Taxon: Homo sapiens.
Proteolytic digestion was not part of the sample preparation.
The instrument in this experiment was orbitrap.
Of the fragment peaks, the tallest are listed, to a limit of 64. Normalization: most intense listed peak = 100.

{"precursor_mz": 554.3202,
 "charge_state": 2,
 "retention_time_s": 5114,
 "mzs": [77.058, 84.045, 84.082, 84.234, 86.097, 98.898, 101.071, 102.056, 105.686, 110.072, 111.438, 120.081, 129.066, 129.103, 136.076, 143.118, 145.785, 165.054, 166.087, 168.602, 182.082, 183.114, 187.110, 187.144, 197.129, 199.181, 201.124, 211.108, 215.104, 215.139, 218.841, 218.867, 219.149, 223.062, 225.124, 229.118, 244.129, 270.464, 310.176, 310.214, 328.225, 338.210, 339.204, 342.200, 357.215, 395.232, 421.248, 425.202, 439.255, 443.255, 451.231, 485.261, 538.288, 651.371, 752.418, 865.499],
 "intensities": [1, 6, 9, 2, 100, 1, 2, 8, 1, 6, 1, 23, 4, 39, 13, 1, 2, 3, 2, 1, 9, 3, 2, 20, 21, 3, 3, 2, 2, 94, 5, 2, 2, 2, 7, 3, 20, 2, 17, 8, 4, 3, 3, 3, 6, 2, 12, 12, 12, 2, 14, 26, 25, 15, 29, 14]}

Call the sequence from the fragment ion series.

The 2+ precursor at m/z 554.3202 corresponds to a neutral mass of 1106.626 Da.

y ions read from the C-terminal end; the starting point is water plus a proton (19.018):
y1 182.082: +163.064 = Y
y2 310.176: +128.094 = K
y3 425.202: +115.026 = D
y4 538.288: +113.086 = L/I
y5 651.371: +113.083 = L/I
y6 752.418: +101.047 = T
y7 865.499: +113.081 = L/I
MH+ minus the last y ion: 242.13 = a gap that fits E + L/I, or K + N (order open)

Combined: [242.13]LTLLDKY. These steps give only the mass of each gap. L stands for leucine or isoleucine, which have the same mass.

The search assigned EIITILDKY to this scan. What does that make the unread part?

EI accounts for the 242.13 gap (calc. 242.127).
Whole peptide: calculated 1106.622 Da, measured 1106.626.

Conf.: very strong, 99%
What each peak is:
L/I immonium 86.10
a2+ 215.14
y6+ 752.42
y4+ 538.29
internal DK 244.13
y2+ 310.18
y5+ 651.37
y7+ 865.50
Y immonium 136.08
y3+ 425.20
b4-H2O+ 439.26
K-NH3 immonium 84.08
y1+ 182.08
a1+ 102.06
b2-H2O+ 225.12
internal LDK 357.22
E-H2O immonium 84.05
a3+ 328.23
internal LD-CO 201.12
b3-H2O+ 338.21
internal LD 229.12
internal ILD 342.20